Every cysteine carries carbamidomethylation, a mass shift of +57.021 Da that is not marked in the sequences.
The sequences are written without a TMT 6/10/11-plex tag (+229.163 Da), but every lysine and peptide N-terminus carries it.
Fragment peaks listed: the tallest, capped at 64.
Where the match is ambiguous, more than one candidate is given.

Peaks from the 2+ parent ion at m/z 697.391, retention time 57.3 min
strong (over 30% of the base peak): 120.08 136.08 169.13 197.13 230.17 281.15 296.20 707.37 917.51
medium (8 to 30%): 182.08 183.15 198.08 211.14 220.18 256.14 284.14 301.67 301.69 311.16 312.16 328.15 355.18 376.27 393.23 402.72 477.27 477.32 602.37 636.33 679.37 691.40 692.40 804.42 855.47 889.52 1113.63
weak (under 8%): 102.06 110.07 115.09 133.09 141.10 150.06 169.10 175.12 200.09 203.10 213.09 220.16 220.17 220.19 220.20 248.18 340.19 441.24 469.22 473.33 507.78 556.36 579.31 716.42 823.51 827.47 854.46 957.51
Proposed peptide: YWGAPIPVVY
Reliability: 0.99
PTMs: only the fixed ones; Molecular formula: C68[13C]4H101N12[15N]O15; Share of listed intensity explained: 43%; Bonds covered: 8 of 9; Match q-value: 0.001
Fragment assignments: b6 (917.51), b4 (707.37), immonium Y (136.08), y2 (281.15), intact tag (230.17), internal-PVV (296.20), a6 (889.52), y1 (182.08), b3 (636.33), b1 (393.23), y4 (477.27), b5 (804.42), b8 (1113.63), a4 (679.37), b2 (579.31)

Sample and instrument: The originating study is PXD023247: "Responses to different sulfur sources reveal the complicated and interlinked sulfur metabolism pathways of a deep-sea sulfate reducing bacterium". Sample species: Oceanidesulfovibrio marinus. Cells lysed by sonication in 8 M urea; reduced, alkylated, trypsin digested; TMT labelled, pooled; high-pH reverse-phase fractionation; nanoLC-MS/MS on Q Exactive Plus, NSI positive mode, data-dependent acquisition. Recorded for this sample: run type: fraction series; strain: CS1; material: cells. Cleavage enzyme: trypsin. Tandem mass spectra were obtained on Q Exactive Plus by means of HCD fragmentation.